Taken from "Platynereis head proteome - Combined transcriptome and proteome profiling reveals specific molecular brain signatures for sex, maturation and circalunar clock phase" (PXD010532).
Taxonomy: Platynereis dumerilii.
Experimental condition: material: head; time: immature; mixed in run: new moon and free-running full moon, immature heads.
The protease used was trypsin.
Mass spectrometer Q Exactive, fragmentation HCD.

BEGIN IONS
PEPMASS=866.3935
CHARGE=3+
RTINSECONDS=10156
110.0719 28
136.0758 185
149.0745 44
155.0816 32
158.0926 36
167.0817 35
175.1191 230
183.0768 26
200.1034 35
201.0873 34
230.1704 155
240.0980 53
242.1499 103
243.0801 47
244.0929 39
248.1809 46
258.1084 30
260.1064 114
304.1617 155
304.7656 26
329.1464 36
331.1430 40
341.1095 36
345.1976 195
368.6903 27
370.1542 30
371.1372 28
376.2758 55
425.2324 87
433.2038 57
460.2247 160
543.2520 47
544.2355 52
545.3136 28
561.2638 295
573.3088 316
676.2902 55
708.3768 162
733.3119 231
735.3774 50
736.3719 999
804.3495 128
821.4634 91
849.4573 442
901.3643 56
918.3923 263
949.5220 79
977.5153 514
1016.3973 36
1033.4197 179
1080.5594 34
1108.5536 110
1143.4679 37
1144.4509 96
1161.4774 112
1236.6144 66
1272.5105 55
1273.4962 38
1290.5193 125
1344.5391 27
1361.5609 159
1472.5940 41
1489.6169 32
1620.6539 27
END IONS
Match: (+229.16)-N(+0.98)DLYLQMQAEQDNAGDQEER, probability 99%
Modified residues: a TMT 6/10/11-plex tag on the N-terminus and deamidation on N1
Elemental formula: C103[13C]4H166N29[15N]O43S
Theoretical neutral mass: 2596.1550 Da
Mass error: +1.4 ppm
Intensity explained: 92%
Protein match: Myosin (A0A023PPQ5)
Precursor neutral mass: 2596.159 Da
Matched peaks:
y1 175.12
y2 304.16
y3 433.20
y4 561.26
y5 676.29
y6 733.31
y7 804.35
y8 918.39
y9 1033.42
y10 1161.48
y11 1290.52
y12 1361.56
y13 1489.62
y14 1620.65
b1 345.20
b2 460.22
b3 573.31
b4 736.37
b5 849.46
b6 977.52
b7 1108.55
b8 1236.61
y1-NH3 158.09
y4-H2O 543.25
y4-NH3 544.24
y8-NH3 901.36
y9-NH3 1016.40
y10-H2O 1143.47
y10-NH3 1144.45
y11-H2O 1272.51
y11-NH3 1273.50
y12-NH3 1344.54
y13-NH3 1472.59
a3 545.31
a4 708.38
a5 821.46
a6 949.52
a7 1080.56
int AE-H2O 183.08
int QA 200.10
int AE 201.09
int EQ-H2O 240.10
int LQ 242.15
int QD 244.09
int EQ 258.11
int QM 260.11
int QAE 329.15
int MQA 331.14
imm(Y) 136.08
cleaved tag 230.17